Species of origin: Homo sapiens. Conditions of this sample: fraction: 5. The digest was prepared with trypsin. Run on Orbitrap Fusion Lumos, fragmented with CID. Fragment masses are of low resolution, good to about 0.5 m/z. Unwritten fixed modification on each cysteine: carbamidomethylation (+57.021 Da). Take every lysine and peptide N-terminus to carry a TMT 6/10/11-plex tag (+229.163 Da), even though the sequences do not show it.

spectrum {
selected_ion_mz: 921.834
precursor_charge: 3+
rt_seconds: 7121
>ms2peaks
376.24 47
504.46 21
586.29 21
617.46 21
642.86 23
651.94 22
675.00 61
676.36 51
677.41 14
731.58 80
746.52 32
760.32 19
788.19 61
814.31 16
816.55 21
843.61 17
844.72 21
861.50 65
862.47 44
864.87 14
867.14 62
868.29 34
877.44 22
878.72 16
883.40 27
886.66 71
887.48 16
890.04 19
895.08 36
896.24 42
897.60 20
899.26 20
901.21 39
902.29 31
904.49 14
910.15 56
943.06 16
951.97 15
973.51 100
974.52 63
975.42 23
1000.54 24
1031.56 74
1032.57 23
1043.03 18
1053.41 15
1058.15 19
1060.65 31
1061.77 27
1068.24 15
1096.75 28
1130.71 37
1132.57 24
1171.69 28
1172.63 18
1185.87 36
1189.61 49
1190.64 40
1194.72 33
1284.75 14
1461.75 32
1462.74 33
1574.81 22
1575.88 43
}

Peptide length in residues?
The peptide is 23 residues long.

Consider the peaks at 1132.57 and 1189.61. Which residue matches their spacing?
Spacing 57.04 -> glycine (G), residue mass 57.02.

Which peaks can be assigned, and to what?
y1 +K 376.24; y2 +Q 504.46; y3 +L 617.46; y4 +E 746.52; y5 +D 861.50; y6 +I 974.52; y7 +G 1031.56; y8 +T 1132.57; y9 +G 1189.61; y10(2+) +I 651.94; y16(2+) 896.24; b4 676.36; b7 +PTV 973.51; b8 +S 1060.65; b12(2+) 675.00; b13 +I 1461.75; b13(2+) 731.58; b14 +I 1574.81; b14(2+) 788.19; b15(2+) +G 816.55; b16(2+) +T 867.14; b18(2+) +GI 951.97; b21(2+) +DEL 1130.71; b22(2+) +Q 1194.72; y9-18 1171.69; y10-18 1284.75; b17-18(2+) 886.66; b18-18(2+) 943.06; b19-18(2+) 1000.54; b22-18(2+) 1185.87; y15-18(2+) or y5-18 843.61; b4 isotope 677.41; y5 isotope 862.47; y6 isotope 975.42; y9 isotope 1190.64; b13 isotope 1462.74

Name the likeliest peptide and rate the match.
SVEMPTVSSSGGIIGTGIDELQK, probability 0.99

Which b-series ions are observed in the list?
b4, b7, b8, b12, b13, b14, b15, b16, b18, b21 and b22.

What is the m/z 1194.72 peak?
For m/z 1194.72, the assignment is b22(2+): the first 22 residues (SVEMPTVSSSGGIIGTGIDELQ), charge 2+.

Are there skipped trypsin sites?
No, none.

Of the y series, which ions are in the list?
y1, y2, y3, y4, y5, y6, y7, y8, y9, y10 and y16.